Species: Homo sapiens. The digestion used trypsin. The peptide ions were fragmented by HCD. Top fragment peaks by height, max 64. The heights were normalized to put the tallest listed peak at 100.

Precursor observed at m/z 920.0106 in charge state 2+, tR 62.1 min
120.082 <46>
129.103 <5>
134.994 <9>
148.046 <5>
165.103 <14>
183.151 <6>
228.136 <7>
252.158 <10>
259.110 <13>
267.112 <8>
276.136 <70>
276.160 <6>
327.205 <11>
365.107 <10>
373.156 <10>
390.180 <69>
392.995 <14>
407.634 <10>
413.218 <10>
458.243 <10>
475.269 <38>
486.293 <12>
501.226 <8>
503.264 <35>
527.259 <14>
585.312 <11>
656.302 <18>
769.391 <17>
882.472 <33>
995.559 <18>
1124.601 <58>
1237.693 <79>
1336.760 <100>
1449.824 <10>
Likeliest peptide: FQNIVIEILIENHEK
Probability: 99%
Modifications: none; Elemental formula: C84H135N21O25; Monoisotopic mass: 1837.9938 Da; Error: +7.0 ppm; Cleavages seen: 12 of 14; Neutral mass: 1838.007 Da; Order taken from the database: F1-Q2, E14-K15
Fragment matches: y2 (276.160), y3 (413.218), y4 (527.259), y5 (656.302), y6 (769.391), y7 (882.472), y8 (995.559), y9 (1124.601), y10 (1237.693), y11 (1336.760), y12 (1449.824), b2 (276.136), b3 (390.180), b4 (503.264), y1-H2O (129.103), b2-NH3 (259.110), b3-NH3 (373.156), b5-NH3 (585.312), a4 (475.269), internal NI (228.136), internal HE (267.112), internal NIV (327.205), immonium F (120.082)